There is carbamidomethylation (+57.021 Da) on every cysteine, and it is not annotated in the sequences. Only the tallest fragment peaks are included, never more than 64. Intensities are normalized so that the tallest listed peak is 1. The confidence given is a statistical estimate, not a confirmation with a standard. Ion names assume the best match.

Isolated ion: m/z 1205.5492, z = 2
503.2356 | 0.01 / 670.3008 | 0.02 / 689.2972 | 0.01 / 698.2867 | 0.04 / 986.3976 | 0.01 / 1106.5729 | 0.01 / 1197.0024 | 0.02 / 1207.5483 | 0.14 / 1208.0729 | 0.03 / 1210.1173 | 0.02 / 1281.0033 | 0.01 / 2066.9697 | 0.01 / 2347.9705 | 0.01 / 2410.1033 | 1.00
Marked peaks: 698.2867 b6, 670.3008 a6, 2410.1033 precursor
Proposed sequence: TEGCHIYLSEDALDCEIVSAK, 60%

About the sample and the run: This sample is of Homo sapiens origin. Cleaved with trypsin. What were the spectra measured on? timsTOF Pro. The peak lists were processed by MaxQuant, which moves fragments of known charge to their 1+ m/z.